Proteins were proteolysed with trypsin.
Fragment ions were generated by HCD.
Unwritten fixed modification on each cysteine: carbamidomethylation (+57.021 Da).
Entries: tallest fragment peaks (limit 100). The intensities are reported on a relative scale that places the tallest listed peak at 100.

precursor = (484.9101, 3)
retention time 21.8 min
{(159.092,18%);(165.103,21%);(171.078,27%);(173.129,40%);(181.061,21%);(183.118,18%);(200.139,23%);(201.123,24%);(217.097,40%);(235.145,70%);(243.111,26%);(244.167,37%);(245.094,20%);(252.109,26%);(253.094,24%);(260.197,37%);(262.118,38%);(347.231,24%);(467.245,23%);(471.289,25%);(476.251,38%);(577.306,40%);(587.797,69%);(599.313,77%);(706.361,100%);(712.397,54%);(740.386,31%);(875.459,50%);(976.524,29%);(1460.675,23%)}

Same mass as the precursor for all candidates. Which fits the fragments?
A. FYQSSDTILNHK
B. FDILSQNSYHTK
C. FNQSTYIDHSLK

FNQSTYIDHSLK, candidate C. Compare the matched b and y ions: 0 for A, 0 for B and 6 for C.

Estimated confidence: confident, 99%
Fragment assignments: 260.197 y2 | 347.231 y3 | 599.313 y5 | 712.397 y6 | 875.459 y7 | 262.118 b2 | 245.094 b2-NH3